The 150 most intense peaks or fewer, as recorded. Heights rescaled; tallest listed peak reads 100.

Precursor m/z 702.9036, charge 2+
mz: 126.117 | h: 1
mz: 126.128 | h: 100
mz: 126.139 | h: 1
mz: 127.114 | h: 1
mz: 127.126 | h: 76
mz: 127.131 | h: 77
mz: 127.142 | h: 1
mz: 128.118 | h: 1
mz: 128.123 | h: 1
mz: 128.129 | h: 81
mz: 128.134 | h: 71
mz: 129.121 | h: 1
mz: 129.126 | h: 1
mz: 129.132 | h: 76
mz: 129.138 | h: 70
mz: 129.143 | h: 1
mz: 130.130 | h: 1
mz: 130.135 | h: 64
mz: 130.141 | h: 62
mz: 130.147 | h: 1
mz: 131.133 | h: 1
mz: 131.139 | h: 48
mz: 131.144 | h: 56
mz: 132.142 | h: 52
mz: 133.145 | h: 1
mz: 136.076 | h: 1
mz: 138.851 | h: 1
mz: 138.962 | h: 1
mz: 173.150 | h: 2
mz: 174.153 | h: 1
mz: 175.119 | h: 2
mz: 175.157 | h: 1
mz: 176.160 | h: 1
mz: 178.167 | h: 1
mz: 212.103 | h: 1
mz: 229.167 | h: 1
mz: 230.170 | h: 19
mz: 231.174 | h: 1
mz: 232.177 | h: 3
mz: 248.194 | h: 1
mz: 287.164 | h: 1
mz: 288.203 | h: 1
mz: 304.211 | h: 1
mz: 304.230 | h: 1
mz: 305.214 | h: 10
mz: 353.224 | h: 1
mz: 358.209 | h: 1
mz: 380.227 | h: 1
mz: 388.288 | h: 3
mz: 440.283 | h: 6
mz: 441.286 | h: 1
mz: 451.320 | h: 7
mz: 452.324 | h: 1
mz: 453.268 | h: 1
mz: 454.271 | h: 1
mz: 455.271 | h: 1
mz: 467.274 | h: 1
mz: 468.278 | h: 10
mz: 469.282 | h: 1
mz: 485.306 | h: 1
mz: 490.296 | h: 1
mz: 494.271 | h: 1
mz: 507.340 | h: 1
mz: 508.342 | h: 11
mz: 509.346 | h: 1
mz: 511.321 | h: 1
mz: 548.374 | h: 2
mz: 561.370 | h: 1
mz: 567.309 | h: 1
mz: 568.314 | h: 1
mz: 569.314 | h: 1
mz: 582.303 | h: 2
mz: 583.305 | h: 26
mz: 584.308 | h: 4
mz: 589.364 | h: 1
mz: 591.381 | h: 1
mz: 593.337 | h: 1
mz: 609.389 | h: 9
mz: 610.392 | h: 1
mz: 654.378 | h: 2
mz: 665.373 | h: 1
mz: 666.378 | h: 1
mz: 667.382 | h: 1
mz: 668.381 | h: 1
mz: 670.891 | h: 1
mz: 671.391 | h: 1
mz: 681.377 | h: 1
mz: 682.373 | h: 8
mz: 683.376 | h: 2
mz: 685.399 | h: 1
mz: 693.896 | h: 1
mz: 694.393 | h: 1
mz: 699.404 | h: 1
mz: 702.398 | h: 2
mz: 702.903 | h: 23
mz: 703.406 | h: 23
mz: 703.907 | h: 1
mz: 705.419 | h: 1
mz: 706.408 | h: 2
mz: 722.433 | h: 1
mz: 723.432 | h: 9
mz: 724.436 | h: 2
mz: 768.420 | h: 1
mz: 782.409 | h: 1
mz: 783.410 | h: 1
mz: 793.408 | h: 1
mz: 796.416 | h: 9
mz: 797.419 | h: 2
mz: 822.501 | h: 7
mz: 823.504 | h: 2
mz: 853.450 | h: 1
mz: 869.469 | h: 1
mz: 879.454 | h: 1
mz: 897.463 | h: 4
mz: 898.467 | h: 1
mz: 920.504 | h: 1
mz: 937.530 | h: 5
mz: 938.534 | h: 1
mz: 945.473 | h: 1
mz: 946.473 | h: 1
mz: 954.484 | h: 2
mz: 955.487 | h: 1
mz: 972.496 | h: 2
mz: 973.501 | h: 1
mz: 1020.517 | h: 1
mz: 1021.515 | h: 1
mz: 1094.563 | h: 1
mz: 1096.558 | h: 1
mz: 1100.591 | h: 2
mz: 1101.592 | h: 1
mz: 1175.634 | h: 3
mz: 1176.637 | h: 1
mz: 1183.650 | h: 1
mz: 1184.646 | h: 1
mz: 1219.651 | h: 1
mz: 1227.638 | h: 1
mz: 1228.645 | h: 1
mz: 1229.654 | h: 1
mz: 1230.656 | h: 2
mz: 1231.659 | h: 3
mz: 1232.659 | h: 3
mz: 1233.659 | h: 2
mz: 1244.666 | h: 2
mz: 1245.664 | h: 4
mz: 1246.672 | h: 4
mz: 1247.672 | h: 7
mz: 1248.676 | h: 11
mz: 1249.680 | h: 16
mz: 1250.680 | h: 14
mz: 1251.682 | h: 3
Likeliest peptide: (+304.21)-YDVNTGK(+304.21) (confidence 0.99)
Chemical formula: C50[13C]14H103N11[15N]4O19
Calculated monoisotopic mass: 1403.7906 Da
Share of listed intensity explained: 86%
Bond coverage: 6 of 6
Neutral mass: 1403.793 Da
Residues whose order the peaks leave open: none
Assigned peaks: reporter ion = 126.117, reporter ion = 126.128, reporter ion = 127.126, reporter ion = 127.131, reporter ion = 128.123, reporter ion = 128.129, reporter ion = 128.134, reporter ion = 129.126, reporter ion = 129.132, reporter ion = 129.138, reporter ion = 129.143, reporter ion = 130.130, reporter ion = 130.135, reporter ion = 130.141, reporter ion = 130.147, reporter ion = 131.133, reporter ion = 131.139, reporter ion = 131.144, reporter ion = 132.142, reporter ion = 133.145, immonium Y = 136.076, tag ion = 305.214, a1 = 440.283, a1 iso1 = 441.286, y1 = 451.320, y1 iso1 = 452.324, b1 = 468.278, b1 iso1 = 469.282, y2 = 508.342, y2 iso1 = 509.346, b2 = 583.305, b2 iso1 = 584.308, y3-H2O = 591.381, y3 = 609.389, y3 iso1 = 610.392, a3 = 654.378, b3 = 682.373, b3 iso1 = 683.376, parent-H2O++ = 693.896, parent-NH3++ = 694.393, parent++ = 702.903, parent++ iso1 = 703.406, parent++ iso2 = 703.907, y4-H2O = 705.419, y4-NH3 = 706.408, y4 = 723.432, y4 iso1 = 724.436, a4 = 768.420, b4 = 796.416, b4 iso1 = 797.419, y5 = 822.501, y5 iso1 = 823.504, a5 = 869.469, b5-H2O = 879.454, b5 = 897.463, b5 iso1 = 898.467, y6-NH3 = 920.504, y6 = 937.530, y6 iso1 = 938.534, b6 = 954.484, b6 iso1 = 955.487

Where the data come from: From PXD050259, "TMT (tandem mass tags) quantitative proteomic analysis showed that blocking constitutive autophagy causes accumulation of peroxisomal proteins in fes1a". The sample originates from Arabidopsis thaliana. Sample details: material: seedlings; medium: MS solid medium. The peptides come from proteins digested with trypsin. Fragmentation by HCD; spectra measured on Q Exactive HF.